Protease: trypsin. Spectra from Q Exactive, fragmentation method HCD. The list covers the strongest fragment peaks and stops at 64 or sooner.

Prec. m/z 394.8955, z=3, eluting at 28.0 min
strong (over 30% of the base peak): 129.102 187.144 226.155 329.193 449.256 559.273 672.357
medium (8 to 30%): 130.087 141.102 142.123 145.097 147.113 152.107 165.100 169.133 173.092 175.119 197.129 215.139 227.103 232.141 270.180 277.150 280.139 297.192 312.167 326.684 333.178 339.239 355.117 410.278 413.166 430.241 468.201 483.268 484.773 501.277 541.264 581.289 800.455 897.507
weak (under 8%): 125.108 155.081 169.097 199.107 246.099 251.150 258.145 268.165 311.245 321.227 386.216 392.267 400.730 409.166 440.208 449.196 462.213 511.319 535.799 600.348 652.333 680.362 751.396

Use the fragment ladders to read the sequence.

A precursor at m/z 394.8955 with charge 3+ means a neutral mass of 1181.665 Da.

Reading the y ions from the C-terminus, with water plus a proton (19.018) as the start:
y1 147.113: +128.095 = K
y 333.178: +186.065 = a mass that would fit W, or A + D, or E + G
y 462.213: +129.035 = E
y 559.273: +97.060 = P
y 672.357: +113.084 = L/I
y 800.455: +128.098 = K
y 897.507: +97.052 = P
Subtract the last y ion from the whole peptide (MH+): 285.16 = a mass that would fit V + W

b series, read from the N-terminus, beginning at a proton (1.007):
b2 215.139: +214.132 = a mass that would fit L/I + T
b 511.319: +296.180 = a gap, left open

Across the two ladders, b 215.139 to the complement of y 897.507: 71.03 = A

Combined: [214.132]APKLPE[186.065]K. These steps give only the mass of each gap. L stands for leucine or isoleucine, which have the same mass.

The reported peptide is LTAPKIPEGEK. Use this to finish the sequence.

- LT: calculated 214.132, observed 214.132
- GE: calculated 186.064, observed 186.065
Peptide mass: 1181.666 Da (calculated).

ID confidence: 99%
Fragment annotation: 129.102 y(1)-H2O; 130.087 y(1)-NH3; 141.102 int AP-CO; 145.097 int TA-CO; 147.113 y(1); 155.081 int TA-H2O; 169.097 int AP; 173.092 int TA; 187.144 a(2); 197.129 b(2)-H2O; 199.107 int PE-CO; 215.139 b(2); 226.155 int PK; 227.103 int PE; 258.145 y(2)-H2O; 268.165 b(3)-H2O; 280.139 y(5)^2+; 297.192 int APK; 333.178 y(3); 339.239 int PKI; 400.730 y(7)^2+; 410.278 int APKI; 413.166 int PEGE; 449.256 y(8)^2+; 462.213 y(4); 484.773 y(9)^2+; 511.319 b(5); 541.264 y(5)-H2O; 559.273 y(5); 672.357 y(6); 800.455 y(7); 897.507 y(8)